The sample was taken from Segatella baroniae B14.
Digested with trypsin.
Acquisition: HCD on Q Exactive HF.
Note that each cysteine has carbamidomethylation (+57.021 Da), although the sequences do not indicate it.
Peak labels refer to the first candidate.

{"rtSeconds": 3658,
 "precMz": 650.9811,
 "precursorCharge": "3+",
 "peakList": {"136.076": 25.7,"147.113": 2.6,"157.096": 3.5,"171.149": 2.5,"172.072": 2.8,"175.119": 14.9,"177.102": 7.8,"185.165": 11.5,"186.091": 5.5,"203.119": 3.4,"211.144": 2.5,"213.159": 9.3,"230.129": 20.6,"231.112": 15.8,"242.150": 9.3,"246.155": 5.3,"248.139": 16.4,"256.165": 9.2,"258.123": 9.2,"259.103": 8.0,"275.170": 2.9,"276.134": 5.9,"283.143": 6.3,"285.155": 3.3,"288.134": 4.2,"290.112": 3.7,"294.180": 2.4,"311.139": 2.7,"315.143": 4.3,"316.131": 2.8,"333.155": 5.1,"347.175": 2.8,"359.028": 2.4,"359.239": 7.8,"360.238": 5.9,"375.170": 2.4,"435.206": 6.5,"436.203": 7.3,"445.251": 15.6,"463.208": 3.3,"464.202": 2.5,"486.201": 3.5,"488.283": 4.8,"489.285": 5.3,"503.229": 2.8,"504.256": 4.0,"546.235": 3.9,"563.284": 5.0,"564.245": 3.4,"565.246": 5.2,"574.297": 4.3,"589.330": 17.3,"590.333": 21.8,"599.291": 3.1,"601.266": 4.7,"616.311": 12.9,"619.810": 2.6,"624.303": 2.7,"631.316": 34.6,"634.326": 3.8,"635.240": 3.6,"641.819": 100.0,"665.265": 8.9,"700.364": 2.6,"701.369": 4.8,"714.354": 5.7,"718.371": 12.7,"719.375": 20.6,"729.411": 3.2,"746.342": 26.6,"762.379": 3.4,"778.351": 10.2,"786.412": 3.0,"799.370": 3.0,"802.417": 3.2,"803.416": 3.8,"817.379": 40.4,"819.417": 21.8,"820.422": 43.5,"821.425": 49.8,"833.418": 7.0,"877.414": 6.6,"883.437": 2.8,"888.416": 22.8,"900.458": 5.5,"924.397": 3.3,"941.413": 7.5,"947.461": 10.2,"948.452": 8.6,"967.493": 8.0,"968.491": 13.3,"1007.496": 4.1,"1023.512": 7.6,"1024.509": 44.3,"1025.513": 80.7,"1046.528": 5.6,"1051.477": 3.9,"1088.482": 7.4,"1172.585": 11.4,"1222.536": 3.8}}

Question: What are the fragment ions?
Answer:
immonium Y	136.08
y1	175.12
b2	242.15
int. IGN	285.16
int. MSGV	375.17
y9-NH3++	436.20
y4	445.25
y5	574.30
b6-NH3	599.29
b6	616.31
y6	631.32
y7	746.34
b8	786.41
y8-H2O	799.37
y8	817.38
b9-NH3	883.44
y9	888.42
b9	900.46
y10	1051.48
y12	1222.54

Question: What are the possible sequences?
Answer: IQMSGVIGNYAADGEGNVR
Certainty: 0.99
Alternatives: none
Looks chimeric with: QFGFTETELAR, charge 2, m/z 649.82; its peaks: y2 246.16, b2 276.13, b3 333.16, y3 359.24, y4 488.28, y5 589.33, y6 718.37, y7 819.42, y9 1023.51